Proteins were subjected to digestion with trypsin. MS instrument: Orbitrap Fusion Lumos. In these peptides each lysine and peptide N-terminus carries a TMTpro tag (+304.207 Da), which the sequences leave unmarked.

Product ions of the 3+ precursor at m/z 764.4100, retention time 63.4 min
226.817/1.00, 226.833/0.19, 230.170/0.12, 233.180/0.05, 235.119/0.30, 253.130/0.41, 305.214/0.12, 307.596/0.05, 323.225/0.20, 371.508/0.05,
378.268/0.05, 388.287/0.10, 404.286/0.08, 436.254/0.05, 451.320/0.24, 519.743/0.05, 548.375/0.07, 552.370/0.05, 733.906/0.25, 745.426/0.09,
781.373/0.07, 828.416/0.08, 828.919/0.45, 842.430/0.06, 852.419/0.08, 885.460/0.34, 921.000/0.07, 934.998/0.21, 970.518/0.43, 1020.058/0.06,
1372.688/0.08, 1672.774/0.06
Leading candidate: MTDEAGEDAKLVAVPH
Confidence in the match: firm
Calculated monoisotopic mass: 2290.2124 Da
Explained intensity: 46%
Bonds covered: 8 of 15
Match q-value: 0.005
Specificity: one end was not made by the enzyme
Residues whose order the peaks leave open: T2-E4, G6-K10, P15-H16
Identified fragments: {"b10++": 828.919, "b13++": 970.518, "y2": 253.130, "b11++": 885.460, "y2-H2O": 235.119, "b12++": 934.998, "tag ion": 305.214, "b5": 852.419, "b4": 781.373, "b14++": 1020.058, "b1": 436.254}